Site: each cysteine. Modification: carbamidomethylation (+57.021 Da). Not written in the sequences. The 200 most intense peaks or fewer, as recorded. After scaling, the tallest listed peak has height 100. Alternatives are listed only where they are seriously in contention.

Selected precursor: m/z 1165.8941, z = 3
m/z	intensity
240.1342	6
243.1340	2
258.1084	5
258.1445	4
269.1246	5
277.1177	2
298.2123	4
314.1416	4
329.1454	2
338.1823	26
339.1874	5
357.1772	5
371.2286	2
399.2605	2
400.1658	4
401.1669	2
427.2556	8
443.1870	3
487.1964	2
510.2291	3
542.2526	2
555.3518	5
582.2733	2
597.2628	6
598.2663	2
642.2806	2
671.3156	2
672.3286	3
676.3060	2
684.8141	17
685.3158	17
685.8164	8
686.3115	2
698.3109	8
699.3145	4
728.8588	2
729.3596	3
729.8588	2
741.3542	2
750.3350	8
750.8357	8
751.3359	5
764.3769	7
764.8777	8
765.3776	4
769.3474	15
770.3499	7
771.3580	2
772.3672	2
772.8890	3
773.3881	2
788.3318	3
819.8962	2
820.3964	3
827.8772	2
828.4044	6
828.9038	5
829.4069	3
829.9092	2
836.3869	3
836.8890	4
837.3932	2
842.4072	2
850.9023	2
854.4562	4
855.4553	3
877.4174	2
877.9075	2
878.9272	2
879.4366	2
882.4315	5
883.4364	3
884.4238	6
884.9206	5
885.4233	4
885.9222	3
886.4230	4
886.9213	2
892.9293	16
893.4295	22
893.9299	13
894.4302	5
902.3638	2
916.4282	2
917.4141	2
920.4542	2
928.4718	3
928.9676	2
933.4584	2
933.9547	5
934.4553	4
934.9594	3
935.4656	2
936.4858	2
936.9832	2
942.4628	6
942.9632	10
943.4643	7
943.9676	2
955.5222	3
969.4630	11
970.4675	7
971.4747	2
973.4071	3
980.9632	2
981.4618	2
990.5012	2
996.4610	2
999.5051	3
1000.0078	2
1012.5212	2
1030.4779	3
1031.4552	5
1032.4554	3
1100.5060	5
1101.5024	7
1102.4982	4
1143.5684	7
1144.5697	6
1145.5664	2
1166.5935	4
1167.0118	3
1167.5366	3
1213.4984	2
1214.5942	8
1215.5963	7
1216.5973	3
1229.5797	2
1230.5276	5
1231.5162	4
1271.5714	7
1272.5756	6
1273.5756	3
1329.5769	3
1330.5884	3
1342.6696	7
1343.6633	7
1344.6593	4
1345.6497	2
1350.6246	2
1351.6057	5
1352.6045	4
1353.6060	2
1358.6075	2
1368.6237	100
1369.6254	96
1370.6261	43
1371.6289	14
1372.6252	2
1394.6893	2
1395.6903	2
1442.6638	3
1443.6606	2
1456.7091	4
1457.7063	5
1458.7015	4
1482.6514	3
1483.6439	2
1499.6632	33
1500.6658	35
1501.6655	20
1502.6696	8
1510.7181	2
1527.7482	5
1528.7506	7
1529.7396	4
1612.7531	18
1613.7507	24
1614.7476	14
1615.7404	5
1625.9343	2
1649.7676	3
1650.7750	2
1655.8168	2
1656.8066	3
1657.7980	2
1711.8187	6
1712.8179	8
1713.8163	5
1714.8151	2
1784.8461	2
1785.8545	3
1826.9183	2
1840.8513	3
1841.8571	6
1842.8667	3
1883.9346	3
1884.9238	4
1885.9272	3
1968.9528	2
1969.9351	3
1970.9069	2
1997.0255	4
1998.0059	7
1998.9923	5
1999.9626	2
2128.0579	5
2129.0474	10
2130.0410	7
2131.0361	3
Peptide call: IAIEKPSDTGMAQNAQEVIMPGNMSIATSGDYR
Reliability: confident, 99%
PTMs: none; Formula: C146H239N41O52S3; Matched intensity: 81%; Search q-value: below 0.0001; From protein: FAD:protein FMN transferase (GPY51_14075, A0A6L9JMA2); Location: 219-251; Organism: Photorhabdus laumondii; Measured neutral mass: 3494.660 Da; Stretches of unproven order: I1-I3, P6-D8, T9-M11, A12-Q13, G22-N23, G30-D31, Y32-R33
What each peak is:
- int(EK-H2O), 240.1342
- int(IE), 243.1340
- int(QE), 258.1084
- int(EK), 258.1445
- int(PGN), 269.1246
- b3, 298.2123
- int(AQN), 314.1416
- int(AQE), 329.1454
- y2, 338.1823
- y2 13C, 339.1874
- int(QEV), 357.1772
- int(IEK), 371.2286
- a4, 399.2605
- int(MPGN), 400.1658
- int(PSDT), 401.1669
- b4, 427.2556
- int(NAQE), 443.1870
- int(PGNMS), 487.1964
- y4, 510.2291
- b5, 555.3518
- y5, 597.2628
- y5 13C, 598.2663
- y13-NH3^2, 676.3060
- y13^2, 684.8141
- y13^2 13C, 685.3158
- y13^2 13C2, 685.8164
- y13^2 13C3, 686.3115
- y6, 698.3109
- y6 13C, 699.3145
- b14^2, 728.8588
- b14^2 13C, 729.3596
- b14^2 13C2, 729.8588
- y14^2, 750.3350
- y14^2 13C, 750.8357
- y14^2 13C2, 751.3359
- b15^2, 764.3769
- b15^2 13C, 764.8777
- b15^2 13C2, 765.3776
- y7, 769.3474
- y7 13C, 770.3499
- y7 13C2, 771.3580
- y7 13C3, 772.3672
- b16-NH3^2, 819.8962
- b16-NH3^2 13C, 820.3964
- b16^2, 828.4044
- b16^2 13C, 828.9038
- b16^2 13C2, 829.4069
- b16^2 13C3, 829.9092
- b8, 854.4562
- b8 13C, 855.4553
- y8, 882.4315
- y8 13C, 883.4364
- b17^2, 892.9293
- b17^2 13C, 893.4295
- b17^2 13C2, 893.9299
- b17^2 13C3, 894.4302
- b18-H2O^2, 933.4584
- b18-NH3^2, 933.9547
- b18-NH3^2 13C, 934.4553
- b18-NH3^2 13C2, 934.9594
- b18-NH3^2 13C3, 935.4656
- b18^2, 942.4628
- b18^2 13C, 942.9632
- b18^2 13C2, 943.4643
- b18^2 13C3, 943.9676
- y9, 969.4630
- y9 13C, 970.4675
- y9 13C2, 971.4747
- y10, 1100.5060
- y10 13C, 1101.5024
- y10 13C2, 1102.4982
- b11, 1143.5684
- b11 13C, 1144.5697
- b11 13C2, 1145.5664
- y12, 1271.5714
- y12 13C, 1272.5756
- y12 13C2, 1273.5756
- b13, 1342.6696
- b13 13C, 1343.6633
- b13 13C2, 1344.6593
- b13 13C3, 1345.6497
- y13-NH3, 1351.6057
- y13-NH3 13C, 1352.6045
- y13-NH3 13C2, 1353.6060
- y13, 1368.6237
- y13 13C, 1369.6254
- y13 13C2, 1370.6261
- y13 13C3, 1371.6289
- b14, 1456.7091
- b14 13C, 1457.7063
- b14 13C2, 1458.7015
- y14, 1499.6632
- y14 13C, 1500.6658
- y14 13C2, 1501.6655
- y14 13C3, 1502.6696
- b15-NH3, 1510.7181
- b15, 1527.7482
- b15 13C, 1528.7506
- b15 13C2, 1529.7396
- y15, 1612.7531
- y15 13C, 1613.7507
- y15 13C2, 1614.7476
- y15 13C3, 1615.7404
- b16, 1655.8168
- b16 13C, 1656.8066
- b16 13C2, 1657.7980
- y16, 1711.8187
- y16 13C, 1712.8179
- y16 13C2, 1713.8163
- y16 13C3, 1714.8151
- b17, 1784.8461
- b17 13C, 1785.8545
- y17, 1840.8513
- y17 13C, 1841.8571
- y17 13C2, 1842.8667
- b20, 2128.0579
- b20 13C, 2129.0474
- b20 13C2, 2130.0410
- b20 13C3, 2131.0361

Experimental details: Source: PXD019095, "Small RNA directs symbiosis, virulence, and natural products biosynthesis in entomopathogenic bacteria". Sample species: Photorhabdus laumondii. Cell pellets lysed in deoxycholate buffer, reduced with TCEP, alkylated with chloroacetamide, trypsin digested, desalted on C18 spin columns; nanoLC C18 30 min gradient on Q Exactive Plus, label-free quantification. Protein digestion was performed with trypsin.